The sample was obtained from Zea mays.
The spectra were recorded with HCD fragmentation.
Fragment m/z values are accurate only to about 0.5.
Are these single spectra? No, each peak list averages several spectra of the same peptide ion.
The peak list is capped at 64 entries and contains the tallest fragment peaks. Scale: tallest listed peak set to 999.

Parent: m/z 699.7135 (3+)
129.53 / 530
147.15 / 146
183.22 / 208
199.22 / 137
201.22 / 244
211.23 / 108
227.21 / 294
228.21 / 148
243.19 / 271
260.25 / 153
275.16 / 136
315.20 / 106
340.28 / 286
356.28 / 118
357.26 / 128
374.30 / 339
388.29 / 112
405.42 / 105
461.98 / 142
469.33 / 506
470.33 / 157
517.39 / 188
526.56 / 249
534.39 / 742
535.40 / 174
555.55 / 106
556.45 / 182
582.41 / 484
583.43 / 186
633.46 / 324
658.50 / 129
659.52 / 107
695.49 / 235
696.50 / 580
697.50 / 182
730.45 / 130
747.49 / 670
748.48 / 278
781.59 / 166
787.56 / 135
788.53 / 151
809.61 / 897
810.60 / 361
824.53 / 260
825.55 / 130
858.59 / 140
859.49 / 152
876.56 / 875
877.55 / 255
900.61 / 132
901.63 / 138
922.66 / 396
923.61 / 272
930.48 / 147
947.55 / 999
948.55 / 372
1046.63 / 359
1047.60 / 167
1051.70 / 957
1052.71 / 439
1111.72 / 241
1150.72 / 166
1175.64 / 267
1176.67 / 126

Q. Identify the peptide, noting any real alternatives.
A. KVPEIEIIEVAENVC[+57.0215]NLK 0.99

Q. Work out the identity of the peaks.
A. y8+ 947.55; b9+ 1051.70; b7+ 809.61; y7+ 876.56; y4+ 534.39; y6+ 747.49; b6+ 696.50; b9+ 13C 1052.71; b8+ 922.66; y8+ 13C 948.55; b7+ 13C 810.60; y9+ 1046.63; y3+ 374.30; y5+ 633.46; y6+ 13C 748.48; b8+ 13C 923.61; y10+ 1175.64; y7+ 13C 877.55; b9++ 526.56; b9-H2O++ or y4-NH3+ 517.39; b6+ 13C 697.50; y4+ 13C 535.40; y9+ 13C 1047.60; a7+ 781.59; b10+ 1150.72; y2+ 260.25; y7-NH3+ 859.49; y8-NH3+ 930.48; y1+ 147.15; b8++ 461.98; y6-NH3+ 730.45; y10+ 13C 1176.67; y3-H2O+ 356.28; b2-NH3+ 211.23; b7++ 405.42

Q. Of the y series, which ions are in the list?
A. y1, y2, y3, y4, y5, y6, y7, y8, y9 and y10.

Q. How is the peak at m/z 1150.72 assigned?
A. The ion b10+ accounts for m/z 1150.72: the first 10 residues (KVPEIEIIEV), charge 1+.